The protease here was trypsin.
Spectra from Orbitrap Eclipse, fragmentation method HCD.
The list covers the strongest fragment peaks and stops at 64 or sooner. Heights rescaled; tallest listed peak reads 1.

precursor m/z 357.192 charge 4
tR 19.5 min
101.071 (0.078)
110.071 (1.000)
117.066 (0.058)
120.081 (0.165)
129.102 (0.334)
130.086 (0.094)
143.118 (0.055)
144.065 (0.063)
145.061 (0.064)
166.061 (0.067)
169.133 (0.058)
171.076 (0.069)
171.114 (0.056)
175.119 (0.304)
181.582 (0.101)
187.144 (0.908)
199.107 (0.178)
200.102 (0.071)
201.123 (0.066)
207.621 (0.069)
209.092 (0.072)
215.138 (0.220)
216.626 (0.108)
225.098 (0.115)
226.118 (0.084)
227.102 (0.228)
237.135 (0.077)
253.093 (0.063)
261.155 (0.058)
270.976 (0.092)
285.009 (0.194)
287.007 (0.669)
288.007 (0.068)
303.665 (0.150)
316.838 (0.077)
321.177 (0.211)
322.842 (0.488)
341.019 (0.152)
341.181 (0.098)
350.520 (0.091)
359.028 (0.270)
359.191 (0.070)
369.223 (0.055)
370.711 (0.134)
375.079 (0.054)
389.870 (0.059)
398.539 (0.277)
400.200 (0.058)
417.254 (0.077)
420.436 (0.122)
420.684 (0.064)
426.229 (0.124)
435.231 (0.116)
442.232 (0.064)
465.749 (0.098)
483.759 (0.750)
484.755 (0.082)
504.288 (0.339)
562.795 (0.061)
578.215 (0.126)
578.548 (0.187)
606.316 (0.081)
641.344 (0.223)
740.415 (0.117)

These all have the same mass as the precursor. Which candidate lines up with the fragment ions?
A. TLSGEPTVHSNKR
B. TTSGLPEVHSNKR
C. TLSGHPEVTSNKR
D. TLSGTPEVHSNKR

D fits best. Looking at matched b and y ions, we get 12 for A, 11 for B, 9 for C and 14 for D.

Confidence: firm
Annotated peaks: 110.071 immonium H, 117.066 internal-SG-CO, 145.061 internal-SG, 171.114 internal-TP-CO, 175.119 y1, 187.144 a2, 199.107 internal-TP, 201.123 internal-LS, 209.092 internal-PE-H2O, 215.138 b2, 225.098 internal-HS, 227.102 internal-PE, 237.135 internal-VH, 321.177 y5++, 322.842 y8+++, 341.181 b4-H2O, 359.191 b4, 370.711 y6++, 417.254 y3, 426.229 y7-H2O++, 435.231 y7++, 442.232 y12+++, 483.759 y8++, 504.288 y4, 562.795 y10++, 641.344 y5, 740.415 y6